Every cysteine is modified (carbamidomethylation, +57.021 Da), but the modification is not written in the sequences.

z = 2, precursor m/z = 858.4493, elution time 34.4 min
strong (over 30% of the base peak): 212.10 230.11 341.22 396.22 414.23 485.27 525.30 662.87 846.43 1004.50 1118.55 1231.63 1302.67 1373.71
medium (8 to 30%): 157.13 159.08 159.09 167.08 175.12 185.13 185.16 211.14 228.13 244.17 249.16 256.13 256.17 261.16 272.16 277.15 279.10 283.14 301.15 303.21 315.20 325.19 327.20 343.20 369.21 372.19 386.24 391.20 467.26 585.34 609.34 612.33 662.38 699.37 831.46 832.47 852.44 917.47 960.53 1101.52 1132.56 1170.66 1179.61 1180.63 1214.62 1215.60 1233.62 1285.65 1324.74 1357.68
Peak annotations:
  1118.55 y11
  1302.67 y13
  1231.63 y12
  341.22 y3
  212.10 b3-H2O
  230.11 b3
  1004.50 y10
  1373.71 y14
  525.30 y5
  396.22 b5-H2O
  414.23 b5
  485.27 b6
  846.43 y8
  343.20 b4
  699.37 y7
  917.47 y9
  467.26 b6-H2O
  612.33 y6
  185.13 AL internal
  256.17 ALA internal
  315.20 a4
  325.19 b4-H2O
  1101.52 y11-NH3
  244.17 y2
  386.24 a5
  272.16 SAL internal
  1285.65 y13-NH3
  159.08 b2
  327.20 ALAA internal
  1357.68 b15-H2O
  228.13 LN internal
  157.13 AL-CO internal
Best match: ASALAALNSAFSSPSPPK
How sure: secure, 99%
Elemental formula: C76H122N20O25
Calculated mass: 1714.8890 Da
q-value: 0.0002
Order not shown by the fragments: A1-S2, P14-S15, P17-K18

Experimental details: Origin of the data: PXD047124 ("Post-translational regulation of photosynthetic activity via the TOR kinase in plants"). The sample is from Nicotiana benthamiana. The sample: material: leaf; treatment: biotin labelling; time: 30 min; extract: streptavidin enrichment of biotinylated proteins. The protein sample was treated with trypsin for digestion. Spectra from Q Exactive, fragmentation method HCD.